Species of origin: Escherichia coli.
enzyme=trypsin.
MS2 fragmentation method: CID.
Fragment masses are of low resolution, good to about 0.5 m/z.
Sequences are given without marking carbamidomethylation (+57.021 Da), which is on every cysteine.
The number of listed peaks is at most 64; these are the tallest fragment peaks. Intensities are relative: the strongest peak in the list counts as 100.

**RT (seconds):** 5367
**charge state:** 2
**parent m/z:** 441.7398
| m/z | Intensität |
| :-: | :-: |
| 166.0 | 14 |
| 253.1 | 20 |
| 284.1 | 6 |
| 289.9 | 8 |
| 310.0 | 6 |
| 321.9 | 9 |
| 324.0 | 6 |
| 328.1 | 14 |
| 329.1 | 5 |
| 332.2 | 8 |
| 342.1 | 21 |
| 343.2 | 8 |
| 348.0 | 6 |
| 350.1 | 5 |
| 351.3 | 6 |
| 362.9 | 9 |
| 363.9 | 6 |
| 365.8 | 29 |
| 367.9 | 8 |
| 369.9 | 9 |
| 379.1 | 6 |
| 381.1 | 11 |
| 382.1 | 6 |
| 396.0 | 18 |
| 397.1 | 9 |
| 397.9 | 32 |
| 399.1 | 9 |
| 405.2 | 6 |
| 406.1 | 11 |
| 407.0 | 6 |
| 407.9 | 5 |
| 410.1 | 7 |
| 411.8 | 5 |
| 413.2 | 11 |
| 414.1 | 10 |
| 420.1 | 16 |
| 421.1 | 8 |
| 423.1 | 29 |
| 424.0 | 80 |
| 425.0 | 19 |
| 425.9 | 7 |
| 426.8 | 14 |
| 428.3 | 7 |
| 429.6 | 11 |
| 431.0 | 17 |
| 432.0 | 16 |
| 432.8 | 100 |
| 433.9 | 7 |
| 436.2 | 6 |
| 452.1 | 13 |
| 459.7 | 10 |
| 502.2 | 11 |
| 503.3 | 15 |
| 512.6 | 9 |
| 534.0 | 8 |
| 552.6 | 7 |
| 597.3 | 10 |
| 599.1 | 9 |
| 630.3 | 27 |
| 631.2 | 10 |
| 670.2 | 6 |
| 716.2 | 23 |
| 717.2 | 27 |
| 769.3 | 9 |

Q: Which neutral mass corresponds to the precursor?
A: The m/z less the proton mass (1.00728), all multiplied by 2, is 881.465 Da.

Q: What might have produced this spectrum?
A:
- VLAFAQSF (99%)

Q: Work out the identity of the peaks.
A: y1 166.0 | y2 253.1 | y3 381.1 | y4 452.1 | y5 599.1 | y6 670.2 | b3 284.1 | b5 502.2 | b6 630.3 | b7 717.2 | b4-18 413.2 | p-18(2+) 432.8 | b6+i 631.2

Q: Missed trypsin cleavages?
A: Zero.

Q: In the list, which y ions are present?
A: y1, y2, y3, y4, y5 and y6.